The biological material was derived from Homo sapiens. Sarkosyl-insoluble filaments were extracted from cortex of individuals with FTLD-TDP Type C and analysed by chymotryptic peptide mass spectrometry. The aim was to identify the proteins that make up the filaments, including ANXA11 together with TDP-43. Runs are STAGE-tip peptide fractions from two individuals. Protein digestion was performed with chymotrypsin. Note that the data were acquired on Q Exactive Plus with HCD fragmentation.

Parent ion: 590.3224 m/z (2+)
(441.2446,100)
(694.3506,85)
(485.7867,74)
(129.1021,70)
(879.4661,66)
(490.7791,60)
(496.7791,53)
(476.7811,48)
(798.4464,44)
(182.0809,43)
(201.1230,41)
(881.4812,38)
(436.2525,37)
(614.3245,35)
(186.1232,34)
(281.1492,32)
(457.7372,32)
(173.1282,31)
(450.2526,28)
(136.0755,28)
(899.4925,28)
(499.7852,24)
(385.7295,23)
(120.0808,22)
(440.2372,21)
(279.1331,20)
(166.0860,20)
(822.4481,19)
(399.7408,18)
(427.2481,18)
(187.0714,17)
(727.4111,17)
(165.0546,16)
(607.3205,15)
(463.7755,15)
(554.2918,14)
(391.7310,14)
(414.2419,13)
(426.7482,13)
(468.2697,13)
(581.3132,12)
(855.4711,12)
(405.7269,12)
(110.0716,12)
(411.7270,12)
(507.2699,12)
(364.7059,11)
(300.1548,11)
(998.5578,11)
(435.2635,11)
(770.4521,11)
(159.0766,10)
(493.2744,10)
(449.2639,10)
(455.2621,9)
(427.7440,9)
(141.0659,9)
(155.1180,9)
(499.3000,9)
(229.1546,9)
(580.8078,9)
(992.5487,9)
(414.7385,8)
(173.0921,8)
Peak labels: 136.0755 -> Y immonium, 182.0809 -> y1, 281.1492 -> y2, 441.2446 -> b8-H2O²⁺, 450.2526 -> b8²⁺, 490.7791 -> b9-H2O²⁺, 499.3000 -> b4, 499.7852 -> b9²⁺, 581.3132 -> precursor-H2O²⁺, 614.3245 -> b5, 727.4111 -> b6, 770.4521 -> a7, 798.4464 -> b7, 881.4812 -> b8-H2O, 899.4925 -> b8, 998.5578 -> b9
Assignment: DRVKDLATVY 99%
Modifications: none | Molecular formula: C52H86N14O17 | Calculated mass: 1178.6295 Da | Mass error: +0.6 ppm | Bonds covered: 6 of 9 | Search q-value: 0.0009 | Source protein: Apolipoprotein A-I (APOA1, P02647) | Taxon: Homo sapiens | Residues whose order the peaks leave open: D1-K4
Likely co-fragmented peptide: ADLGKSARDVF, 2+, precursor 589.81. Ions: 166.0860 -> y1, 187.0714 -> b2, 300.1548 -> b3, 607.3205 -> y5, 694.3506 -> y6, 822.4481 -> y7, 879.4661 -> y8, 992.5487 -> y9